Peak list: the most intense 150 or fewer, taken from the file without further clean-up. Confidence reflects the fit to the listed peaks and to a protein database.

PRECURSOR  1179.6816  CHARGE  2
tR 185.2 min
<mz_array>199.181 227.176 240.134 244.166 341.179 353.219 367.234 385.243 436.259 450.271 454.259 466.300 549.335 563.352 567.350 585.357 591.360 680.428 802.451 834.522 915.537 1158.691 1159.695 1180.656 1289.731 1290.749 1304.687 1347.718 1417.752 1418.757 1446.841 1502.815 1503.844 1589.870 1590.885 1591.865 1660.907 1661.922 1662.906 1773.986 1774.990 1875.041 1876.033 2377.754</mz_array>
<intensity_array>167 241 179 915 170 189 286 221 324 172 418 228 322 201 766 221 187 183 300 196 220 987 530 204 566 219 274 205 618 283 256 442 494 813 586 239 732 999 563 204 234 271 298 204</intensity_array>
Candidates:
1. LLGTVTIASGGVMPNIHNLLLPK (confidence 0.99)
Mods: none | Theoretical neutral mass: 2357.3505 Da | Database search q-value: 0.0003 | Precursor neutral mass: 2357.349 Da | Residues the ladder does not order: G3-T4, S9-V12, P14-I16, H17-L21, P22-K23
Peaks accounted for:
244.17: y(2)
834.52: y(7)
1158.69: y(10)
1289.73: y(11)
1589.87: y(15)
1660.91: y(16)
1773.99: y(17)
1875.04: y(18)
227.18: b(2)
385.24: b(4)
585.36: b(6)
367.23: b(4)-H2O
466.30: b(5)-H2O
567.35: b(6)-H2O
680.43: b(7)-H2O
199.18: a(2)
1159.70: y(10) 13C
1590.89: y(15) 13C
1661.92: y(16) 13C
1774.99: y(17) 13C
1876.03: y(18) 13C

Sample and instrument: The digestion used trypsin. Data acquired on Q Exactive.